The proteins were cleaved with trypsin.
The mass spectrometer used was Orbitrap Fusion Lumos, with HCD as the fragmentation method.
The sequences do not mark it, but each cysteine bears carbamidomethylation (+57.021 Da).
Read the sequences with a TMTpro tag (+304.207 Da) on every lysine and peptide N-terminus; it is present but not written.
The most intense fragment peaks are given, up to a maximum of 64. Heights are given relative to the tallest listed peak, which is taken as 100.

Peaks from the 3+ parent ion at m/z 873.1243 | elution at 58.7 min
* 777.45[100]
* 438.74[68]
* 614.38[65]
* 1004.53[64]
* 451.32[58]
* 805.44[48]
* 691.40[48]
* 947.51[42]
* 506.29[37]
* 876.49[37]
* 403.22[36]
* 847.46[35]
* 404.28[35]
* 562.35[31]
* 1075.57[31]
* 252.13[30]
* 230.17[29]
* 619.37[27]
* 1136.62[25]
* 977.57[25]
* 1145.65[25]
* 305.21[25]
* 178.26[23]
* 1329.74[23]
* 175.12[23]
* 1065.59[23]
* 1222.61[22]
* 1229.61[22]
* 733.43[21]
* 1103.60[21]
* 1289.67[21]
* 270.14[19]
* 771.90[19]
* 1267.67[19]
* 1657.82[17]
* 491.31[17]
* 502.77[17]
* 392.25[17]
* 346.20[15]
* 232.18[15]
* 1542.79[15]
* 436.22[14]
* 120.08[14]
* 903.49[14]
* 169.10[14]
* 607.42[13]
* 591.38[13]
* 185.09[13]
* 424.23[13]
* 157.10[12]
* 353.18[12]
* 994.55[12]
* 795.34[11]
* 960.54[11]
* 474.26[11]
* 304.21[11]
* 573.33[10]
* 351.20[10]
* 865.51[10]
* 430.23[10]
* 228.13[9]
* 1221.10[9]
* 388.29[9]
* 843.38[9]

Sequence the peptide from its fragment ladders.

A precursor at m/z 873.1243 with charge 3+ means a neutral mass of 2616.351 Da.

y series from the C-terminal end, starting value H2O + H+ (19.018):
y1 175.12: +156.10 = R
y2 607.42: +432.30 = K(+304.21)
y4 865.51: +258.09 = perhaps E + E
y5 994.55: +129.04 = E
y6 1065.59: +71.04 = A
y7 1136.62: +71.03 = A
y8 1267.67: +131.05 = M
y10 1542.79: +275.12 = a gap (could be F + Q, in either order)
y11 1657.82: +115.03 = D
Last y -> MH+ (whole peptide): 959.54 = a stretch of undetermined residues

b series, N-terminal end first, starting from the mass of a proton (1.007):
b1 392.25: +391.24 = S with the terminal +304.21
b2 506.29: +114.04 = N
b3 619.37: +113.08 = L/I
b5 847.46: +228.09 = a gap (could be M + P, or N + N, in either order)
b6 960.54: +113.08 = L/I
b7 1075.57: +115.03 = D

From these steps alone: SNL[228.09]LD[275.12]MAAE[258.09]KR. Leu and Ile weigh the same, so both are written L.

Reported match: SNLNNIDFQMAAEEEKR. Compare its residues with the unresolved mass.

228.09 = NN (calculated 228.086)
275.12 = FQ (calculated 275.127)
258.09 = EE (calculated 258.085)
Its calculated mass is 2616.346 Da, and the precursor gives 2616.351.

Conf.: confident
Ion assignments:
506.29	b2
847.46	b5
1075.57	b7
619.37	b3
1136.62	y7
305.21	whole tag
175.12	y1
1065.59	y6
771.90	y10 2+
1267.67	y8
1657.82	y11
392.25	b1
1542.79	y10
120.08	immonium F
607.42	y2
591.38	a3
994.55	y5
960.54	b6
304.21	y2 2+
865.51	y4
Looks chimeric with: VSAENAAGVGEPSPATVYYK, 3+, precursor 873.47. Ions: y1 451.32, b2 491.31, b3 562.35, y2 614.38, b4 691.40, y3 777.45, b5 805.44, b7 947.51, y5 977.57, b8 1004.53, b9 1103.60, y7 1145.65, b11 1289.67, y9 1329.74